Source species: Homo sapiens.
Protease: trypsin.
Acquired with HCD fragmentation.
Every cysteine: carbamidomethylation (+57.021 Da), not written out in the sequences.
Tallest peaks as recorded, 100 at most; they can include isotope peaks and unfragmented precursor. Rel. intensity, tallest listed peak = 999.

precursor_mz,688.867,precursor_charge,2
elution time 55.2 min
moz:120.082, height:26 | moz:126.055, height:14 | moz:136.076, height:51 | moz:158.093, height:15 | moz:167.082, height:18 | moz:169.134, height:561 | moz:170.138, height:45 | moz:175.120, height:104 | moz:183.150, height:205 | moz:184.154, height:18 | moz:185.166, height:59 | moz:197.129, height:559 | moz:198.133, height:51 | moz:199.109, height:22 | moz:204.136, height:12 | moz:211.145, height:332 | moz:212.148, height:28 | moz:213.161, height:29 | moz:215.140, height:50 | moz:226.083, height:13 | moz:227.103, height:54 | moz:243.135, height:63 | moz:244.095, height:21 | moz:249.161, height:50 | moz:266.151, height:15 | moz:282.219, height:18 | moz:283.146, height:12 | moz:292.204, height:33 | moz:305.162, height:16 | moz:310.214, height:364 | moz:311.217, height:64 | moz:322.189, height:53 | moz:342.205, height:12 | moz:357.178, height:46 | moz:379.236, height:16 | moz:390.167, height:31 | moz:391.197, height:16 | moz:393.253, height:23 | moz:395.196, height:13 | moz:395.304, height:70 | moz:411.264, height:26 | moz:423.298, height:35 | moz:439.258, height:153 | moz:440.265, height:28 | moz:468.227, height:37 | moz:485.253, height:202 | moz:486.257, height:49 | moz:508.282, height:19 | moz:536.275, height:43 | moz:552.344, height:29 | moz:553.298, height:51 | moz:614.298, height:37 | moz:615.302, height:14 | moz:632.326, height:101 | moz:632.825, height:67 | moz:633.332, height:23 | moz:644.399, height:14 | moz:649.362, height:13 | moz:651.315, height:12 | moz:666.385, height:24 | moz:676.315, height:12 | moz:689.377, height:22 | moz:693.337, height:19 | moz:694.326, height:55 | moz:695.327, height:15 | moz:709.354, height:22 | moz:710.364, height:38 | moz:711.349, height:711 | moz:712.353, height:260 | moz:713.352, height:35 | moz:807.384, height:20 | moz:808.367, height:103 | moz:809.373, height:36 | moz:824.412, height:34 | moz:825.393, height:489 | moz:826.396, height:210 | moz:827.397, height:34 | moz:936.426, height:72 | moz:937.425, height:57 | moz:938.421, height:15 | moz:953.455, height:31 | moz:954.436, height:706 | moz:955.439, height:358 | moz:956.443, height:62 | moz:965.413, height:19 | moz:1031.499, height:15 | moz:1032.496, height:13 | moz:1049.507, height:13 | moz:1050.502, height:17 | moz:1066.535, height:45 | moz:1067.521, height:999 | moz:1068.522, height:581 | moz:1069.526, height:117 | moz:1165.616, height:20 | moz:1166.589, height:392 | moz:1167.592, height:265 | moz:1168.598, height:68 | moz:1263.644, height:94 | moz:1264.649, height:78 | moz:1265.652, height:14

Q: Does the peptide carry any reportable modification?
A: Yes, list deamidation on Q8.

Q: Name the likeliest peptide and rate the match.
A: IPVIENPQ(+0.98)YFR
Estimated probability: 99%
Close rivals: n/a

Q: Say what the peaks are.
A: y8 1067.521, y5 711.349, y7 954.436, y8 M+1 1068.522, internal-PV-28 169.134, internal-PV 197.129, y6 825.393, y9 1166.589, b3 310.214, y7 M+1 955.439, b2 211.145, y9 M+1 1167.592, y5 M+1 712.353, y6 M+1 826.396, a2 183.150, y3 485.253, internal-PVIE 439.258, y8 M+2 1069.526, y1 175.120, y6-17 808.367, y10^2 632.326, y10 1263.644, y10 M+1 1264.649, y7-18 936.426, a4 395.304, y9 M+2 1168.598, y10^2 M+1 632.825, b3 M+1 311.217, internal-IE 243.135, y7 M+2 956.443, internal-VI-28 185.166, y7-18 M+1 937.425, y5-17 694.326, internal-PQ(+0.98) 227.103, y2 322.189, internal-PVIEN 553.298, imm. Y 136.076, internal-PV M+1 198.133, internal-IE-28 215.140, y3 M+1 486.257, internal-IEN 357.178, internal-PV-28 M+1 170.138, y4 614.298, y3-17 468.227, y6-17 M+1 809.373, y5 M+2 713.352, b4 423.298, y6 M+2 827.397, b3-18 292.204, internal-PQ(+0.98)Y 390.167, internal-VI 213.161, b5 552.344, b2 M+1 212.148, internal-PVIE M+1 440.265, imm. F 120.082, b6 666.385, y10^2 M+2 633.332, internal-PQ(+0.98)-28 199.109, internal-EN 244.095, a2 M+1 184.154, a3 282.219, y8-17 1050.502, y2-17 305.162, y5-17 M+1 695.327, y7-18 M+2 938.421, y1-17 158.093, y10 M+2 1265.652, y4 M+1 615.302, internal-EN-18 226.083, b6-17 649.362, y8-18 1049.507, internal-VIE 342.205

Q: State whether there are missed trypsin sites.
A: None present.